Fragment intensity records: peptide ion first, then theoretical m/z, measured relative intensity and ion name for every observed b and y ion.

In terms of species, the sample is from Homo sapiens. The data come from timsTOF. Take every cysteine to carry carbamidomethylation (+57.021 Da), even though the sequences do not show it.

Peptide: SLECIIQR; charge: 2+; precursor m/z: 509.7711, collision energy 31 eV
> 303.178 25.7 "y2+",
> 416.262 32.0 "y3+",
> 490.197 21.1 "b4+",
> 529.346 12.6 "y4+",
> 603.281 45.7 "b5+",
> 689.376 100.0 "y5+",
> 818.419 68.0 "y6+"

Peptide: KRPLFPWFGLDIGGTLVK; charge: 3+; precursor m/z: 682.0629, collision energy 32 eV
> 463.274 72.5 "b7++",
> 536.808 57.3 "b8++",
> 565.319 53.4 "b9++",
> 574.356 68.7 "y6+",
> 621.861 72.5 "b10++",
> 642.409 100.0 "b5+",
> 679.374 43.5 "b11++",
> 687.440 51.9 "y7+",
> 802.467 61.1 "y8+",
> 915.551 35.9 "y9+",
> 925.541 32.8 "b7+",
> 972.572 44.3 "y10+"

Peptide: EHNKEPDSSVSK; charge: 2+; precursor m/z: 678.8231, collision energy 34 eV
> 267.109 46.8 "b2+",
> 333.213 20.7 "y3+",
> 381.152 27.7 "b3+",
> 420.245 18.6 "y4+",
> 507.277 100.0 "y5+",
> 509.247 36.2 "b4+",
> 638.289 18.6 "b5+",
> 719.357 41.5 "y7+",
> 735.342 30.3 "b6+",
> 848.400 10.6 "y8+",
> 850.369 38.8 "b7+",
> 976.495 25.0 "y9+",
> 1090.537 11.2 "y10+"

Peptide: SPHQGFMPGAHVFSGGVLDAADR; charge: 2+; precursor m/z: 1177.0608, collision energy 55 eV
> 322.151 97.7 "b3+",
> 432.220 100.0 "y4+",
> 654.299 67.0 "b6+",
> 785.340 71.8 "b7+",
> 1010.451 50.6 "b10+",
> 1107.543 61.2 "y11+",
> 1343.670 63.5 "y13+",
> 1568.782 24.7 "y16+"

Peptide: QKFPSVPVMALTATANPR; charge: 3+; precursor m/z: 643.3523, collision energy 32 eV
> 365.696 78.5 "y7++",
> 392.721 100.0 "b7++",
> 404.229 77.2 "b3+",
> 442.255 73.4 "b8++",
> 457.252 68.4 "y4+",
> 543.294 94.9 "b10++",
> 558.299 67.1 "y5+",
> 629.337 11.4 "y6+",
> 687.382 39.2 "b6+",
> 730.384 78.5 "y7+",
> 843.468 44.3 "y8+",
> 883.504 43.0 "b8+",
> 914.505 73.4 "y9+",
> 1045.546 38.0 "y10+",
> 1085.581 38.0 "b10+",
> 1144.614 15.2 "y11+"

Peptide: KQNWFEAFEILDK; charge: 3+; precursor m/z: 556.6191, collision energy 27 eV
> 262.140 11.8 "y2+",
> 371.204 92.1 "b3+",
> 375.224 98.7 "y3+",
> 382.713 72.4 "y6++",
> 488.308 94.7 "y4+",
> 557.283 68.4 "b4+",
> 617.350 40.8 "y5+",
> 704.352 76.3 "b5+",
> 764.419 100.0 "y6+",
> 833.394 77.6 "b6+",
> 835.456 80.3 "y7+",
> 904.431 71.0 "b7+",
> 964.499 59.2 "y8+",
> 1051.500 14.5 "b8+"

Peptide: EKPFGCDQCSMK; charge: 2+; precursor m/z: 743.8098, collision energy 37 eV
> 355.198 77.0 "b3+",
> 502.266 62.8 "b4+",
> 525.216 8.9 "y4+",
> 559.287 32.7 "b5+",
> 653.275 98.2 "y5+",
> 768.302 100.0 "y6+",
> 928.332 36.3 "y7+",
> 985.354 25.7 "y8+",
> 1132.422 60.2 "y9+",
> 1229.475 77.0 "y10+"

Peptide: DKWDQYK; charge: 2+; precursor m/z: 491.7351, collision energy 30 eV
> 244.129 14.0 "b2+",
> 310.176 47.2 "y2+",
> 430.208 28.4 "b3+",
> 438.235 70.8 "y3+",
> 545.235 34.0 "b4+",
> 553.262 83.2 "y4+",
> 673.294 12.8 "b5+",
> 739.341 100.0 "y5+",
> 836.357 40.0 "b6+"